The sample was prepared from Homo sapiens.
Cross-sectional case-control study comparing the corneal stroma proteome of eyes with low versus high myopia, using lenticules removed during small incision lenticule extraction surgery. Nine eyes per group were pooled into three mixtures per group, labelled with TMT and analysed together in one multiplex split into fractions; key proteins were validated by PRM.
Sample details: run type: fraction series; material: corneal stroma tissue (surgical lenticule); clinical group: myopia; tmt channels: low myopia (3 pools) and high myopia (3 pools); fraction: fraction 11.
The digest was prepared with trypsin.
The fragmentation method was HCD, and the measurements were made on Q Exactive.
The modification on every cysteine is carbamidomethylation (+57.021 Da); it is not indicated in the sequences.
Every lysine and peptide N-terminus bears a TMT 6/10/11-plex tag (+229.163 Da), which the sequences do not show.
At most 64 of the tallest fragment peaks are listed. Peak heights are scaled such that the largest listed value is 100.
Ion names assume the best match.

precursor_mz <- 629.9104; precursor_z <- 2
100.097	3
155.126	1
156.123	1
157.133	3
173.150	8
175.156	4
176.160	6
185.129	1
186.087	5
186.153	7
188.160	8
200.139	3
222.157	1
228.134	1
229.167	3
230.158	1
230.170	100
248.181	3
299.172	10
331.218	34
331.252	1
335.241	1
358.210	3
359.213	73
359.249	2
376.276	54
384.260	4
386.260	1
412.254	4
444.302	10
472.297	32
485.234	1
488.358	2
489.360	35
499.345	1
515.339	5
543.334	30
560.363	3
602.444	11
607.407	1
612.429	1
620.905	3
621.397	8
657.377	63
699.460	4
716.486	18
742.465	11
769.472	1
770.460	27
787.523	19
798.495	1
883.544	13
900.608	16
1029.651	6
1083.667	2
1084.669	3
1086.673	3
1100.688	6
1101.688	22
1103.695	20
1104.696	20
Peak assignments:
| m/z | ion |
|---|---|
| 376.276 | y1 +K |
| 489.360 | y2 +L |
| 602.444 | y3 +I |
| 716.486 | y4 +N |
| 787.523 | y5 +A |
| 900.608 | y6 +L |
| 359.213 | b1 +E |
| 472.297 | b2 +L |
| 543.334 | b3 +A |
| 657.377 | b4 +N |
| 770.460 | b5 +I |
| 883.544 | b6 +L |
| 359.249 | y1-NH3 |
| 699.460 | y4-NH3 |
| 331.218 | a1 |
| 444.302 | a2 |
| 515.339 | a3 |
| 742.465 | a5 |
| 620.905 | p-H2O(2+) |
| 621.397 | p-NH3(2+) |
| 157.133 | LA-CO internal |
| 185.129 | LA internal |
| 186.087 | AN internal |
| 200.139 | NI-CO internal |
| 228.134 | NI internal |
| 299.172 | LAN internal |
| 412.254 | LANI internal |
| 230.170 | whole tag |
Likeliest peptide: ELANILK
Est. probability: 0.99
Modified residues: only the fixed ones | Calculated monoisotopic mass: 1257.8062 Da | Matched intensity: 80% | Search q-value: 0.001 | Residues whose order the peaks leave open: none